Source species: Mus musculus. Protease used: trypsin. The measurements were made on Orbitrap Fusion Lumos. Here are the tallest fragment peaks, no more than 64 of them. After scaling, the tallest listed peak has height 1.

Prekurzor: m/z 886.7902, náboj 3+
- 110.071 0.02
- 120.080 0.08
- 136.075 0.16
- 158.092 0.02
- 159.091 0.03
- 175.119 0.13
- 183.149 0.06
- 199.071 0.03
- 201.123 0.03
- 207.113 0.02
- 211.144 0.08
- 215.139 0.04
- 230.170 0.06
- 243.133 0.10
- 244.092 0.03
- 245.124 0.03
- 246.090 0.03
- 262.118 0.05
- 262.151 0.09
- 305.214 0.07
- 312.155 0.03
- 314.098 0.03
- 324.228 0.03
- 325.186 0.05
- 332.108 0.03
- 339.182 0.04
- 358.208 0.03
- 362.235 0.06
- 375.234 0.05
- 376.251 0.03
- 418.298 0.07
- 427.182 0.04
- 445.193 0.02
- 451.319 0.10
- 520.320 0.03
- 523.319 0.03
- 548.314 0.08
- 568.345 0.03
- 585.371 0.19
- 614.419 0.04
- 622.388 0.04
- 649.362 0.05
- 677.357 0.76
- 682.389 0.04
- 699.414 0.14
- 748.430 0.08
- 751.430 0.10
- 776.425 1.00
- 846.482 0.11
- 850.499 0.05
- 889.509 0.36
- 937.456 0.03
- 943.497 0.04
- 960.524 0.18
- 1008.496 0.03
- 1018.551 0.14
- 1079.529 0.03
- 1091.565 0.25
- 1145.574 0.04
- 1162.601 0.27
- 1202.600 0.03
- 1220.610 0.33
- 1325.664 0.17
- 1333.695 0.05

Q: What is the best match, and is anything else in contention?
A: [TMTpro]-GWEVLESDLYAMNFNPIISR
Certainty: 0.99

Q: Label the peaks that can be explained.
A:
120.080: imm. F
136.075: imm. Y
158.092: y1-NH3
159.091: imm. W
175.119: y1
183.149: int PI-CO
201.123: int IS
211.144: int PI
215.139: int LE-CO
243.133: int LE
245.124: y2-NH3
246.090: int MN
262.118: int NF
262.151: y2
305.214: whole tag
314.098: int ESD-H2O
324.228: int PII
325.186: int NPI
332.108: int ESD
358.208: y3-NH3
362.235: b1
375.234: y3
445.193: int LESD
520.320: a2
548.314: b2
568.345: y5-NH3
585.371: y5
649.362: a3
677.357: b3
682.389: y6-NH3
699.414: y6
748.430: a4
776.425: b4
846.482: y7
889.509: b5
943.497: y8-NH3
960.524: y8
1018.551: b6
1091.565: y9
1145.574: y10-NH3
1162.601: y10
1202.600: b8-H2O
1220.610: b8
1325.664: y11
1333.695: b9

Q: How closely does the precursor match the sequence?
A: The error is +0.1 ppm, given a calculated m/z of 886.7901.

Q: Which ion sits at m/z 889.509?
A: The annotation at m/z 889.509 is b5, which stands for the first 5 residues (GWEVL), charge 1+.

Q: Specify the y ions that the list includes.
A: y1, y2, y3, y5, y6, y7, y8, y9, y10 and y11.